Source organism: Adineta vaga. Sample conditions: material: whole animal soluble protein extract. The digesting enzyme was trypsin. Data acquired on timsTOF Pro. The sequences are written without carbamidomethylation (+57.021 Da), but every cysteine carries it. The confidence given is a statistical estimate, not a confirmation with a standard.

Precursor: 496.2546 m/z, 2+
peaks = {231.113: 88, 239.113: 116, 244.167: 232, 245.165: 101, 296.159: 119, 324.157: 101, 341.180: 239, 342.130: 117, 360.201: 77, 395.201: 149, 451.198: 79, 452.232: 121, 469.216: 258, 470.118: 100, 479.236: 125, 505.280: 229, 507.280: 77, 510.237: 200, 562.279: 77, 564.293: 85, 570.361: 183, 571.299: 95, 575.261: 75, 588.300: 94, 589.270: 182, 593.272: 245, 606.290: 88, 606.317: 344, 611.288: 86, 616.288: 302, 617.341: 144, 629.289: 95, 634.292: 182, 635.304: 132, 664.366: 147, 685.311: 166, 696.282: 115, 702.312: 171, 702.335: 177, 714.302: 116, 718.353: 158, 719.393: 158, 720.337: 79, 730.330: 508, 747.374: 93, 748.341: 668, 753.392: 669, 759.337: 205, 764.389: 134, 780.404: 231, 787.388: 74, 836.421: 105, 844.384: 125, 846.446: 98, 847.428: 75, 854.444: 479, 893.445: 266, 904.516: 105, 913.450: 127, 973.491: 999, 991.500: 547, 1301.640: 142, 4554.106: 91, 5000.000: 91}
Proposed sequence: HTFTFNPK (firm)
Elemental formula: C47H66N12O12
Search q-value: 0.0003
Protein: G-protein coupled receptors family 1 profile domain-containing protein (XAT740_LOCUS12859, A0A814GB74)
Location: 107-114
Order not fixed by the main ion series: P7-K8
Peak annotations:
244.167	y2
505.280	y4
606.317	y5
753.392	y6
854.444	y7
239.113	b2
634.292	b5
748.341	b6
341.180	y3-17
836.421	y7-18
469.216	b4-18
616.288	b5-18
730.330	b6-18
991.500	precursor
510.237	FTFN internal